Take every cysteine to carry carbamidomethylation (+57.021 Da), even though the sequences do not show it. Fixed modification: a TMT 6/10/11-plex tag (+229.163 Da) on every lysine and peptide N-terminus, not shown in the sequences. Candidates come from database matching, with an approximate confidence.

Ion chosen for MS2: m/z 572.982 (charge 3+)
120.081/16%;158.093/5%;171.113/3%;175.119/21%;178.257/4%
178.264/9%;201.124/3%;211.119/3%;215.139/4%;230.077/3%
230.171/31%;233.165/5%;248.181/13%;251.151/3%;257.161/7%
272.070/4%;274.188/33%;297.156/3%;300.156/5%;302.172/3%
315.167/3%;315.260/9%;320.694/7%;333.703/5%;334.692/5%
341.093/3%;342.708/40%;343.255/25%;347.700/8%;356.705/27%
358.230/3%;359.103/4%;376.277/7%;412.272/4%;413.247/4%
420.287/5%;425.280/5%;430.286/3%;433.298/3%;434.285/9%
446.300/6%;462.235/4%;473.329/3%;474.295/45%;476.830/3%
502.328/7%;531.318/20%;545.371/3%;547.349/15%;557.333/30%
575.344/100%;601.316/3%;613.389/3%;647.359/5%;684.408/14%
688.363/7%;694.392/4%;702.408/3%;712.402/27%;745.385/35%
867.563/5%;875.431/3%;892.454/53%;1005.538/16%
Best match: LMTHLFGDGLEVR - 0.99
Mods: only the fixed ones
Share of listed intensity explained: 72%
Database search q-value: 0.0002
Order not fixed by the main ion series: D8-G9, L10-E11
Interpreted peaks: imm. F = 120.081; y1-NH3 = 158.093; int. GL = 171.113; y1 = 175.119; int. GDG = 230.077; intact tag = 230.171; int. HL = 251.151; y2-NH3 = 257.161; y2 = 274.188; int. GLE = 300.156; a1 = 315.260; b1 = 343.255; b4-H2O++ = 347.700; b4++ = 356.705; b5++ = 413.247; a2 = 446.300; b2 = 474.295; a3 = 547.349; b3-H2O = 557.333; b3 = 575.344; b9++ = 601.316; a4 = 684.408; y6 = 688.363; b4-H2O = 694.392; b4 = 712.402; y7 = 745.385; y8-NH3 = 875.431; y8 = 892.454; y9 = 1005.538

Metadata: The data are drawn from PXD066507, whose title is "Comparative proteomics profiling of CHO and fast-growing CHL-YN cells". Taxon: Cricetulus griseus. Experimental condition: tmt channels: CHO-K1-IgG cells, CHL-YN-IgG cells, lung tissue (triplicates); fraction: 24. For digestion, trypsin was used. Spectra from Orbitrap Fusion Lumos, fragmentation method HCD.